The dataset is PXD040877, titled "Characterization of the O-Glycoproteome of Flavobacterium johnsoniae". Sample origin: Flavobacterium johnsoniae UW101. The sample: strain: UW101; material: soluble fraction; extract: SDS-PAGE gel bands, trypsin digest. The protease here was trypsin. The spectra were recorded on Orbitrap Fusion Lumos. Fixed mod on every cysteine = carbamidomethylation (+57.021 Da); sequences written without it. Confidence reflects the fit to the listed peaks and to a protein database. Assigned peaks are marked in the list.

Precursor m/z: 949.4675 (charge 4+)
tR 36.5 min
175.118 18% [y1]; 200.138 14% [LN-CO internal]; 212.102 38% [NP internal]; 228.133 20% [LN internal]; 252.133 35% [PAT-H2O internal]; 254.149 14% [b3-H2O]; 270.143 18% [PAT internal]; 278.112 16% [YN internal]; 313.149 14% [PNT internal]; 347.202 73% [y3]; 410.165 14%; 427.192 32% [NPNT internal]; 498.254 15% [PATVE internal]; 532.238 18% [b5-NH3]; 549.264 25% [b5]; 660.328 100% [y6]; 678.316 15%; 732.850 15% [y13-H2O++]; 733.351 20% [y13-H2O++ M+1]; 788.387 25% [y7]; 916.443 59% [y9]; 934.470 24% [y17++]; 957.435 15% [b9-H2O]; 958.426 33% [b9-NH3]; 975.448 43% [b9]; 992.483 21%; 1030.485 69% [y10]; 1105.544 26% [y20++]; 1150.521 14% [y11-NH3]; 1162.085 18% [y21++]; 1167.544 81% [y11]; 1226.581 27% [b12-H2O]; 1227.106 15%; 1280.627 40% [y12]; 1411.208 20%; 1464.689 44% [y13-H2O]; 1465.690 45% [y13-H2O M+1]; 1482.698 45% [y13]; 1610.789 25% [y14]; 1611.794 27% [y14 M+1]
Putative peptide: IGTYNPNTNPATVELNLDSAVKW[Oxidation]LHNGAQPTDTAR
Assignment confidence: tentative
Precursor neutral mass: 3793.841 Da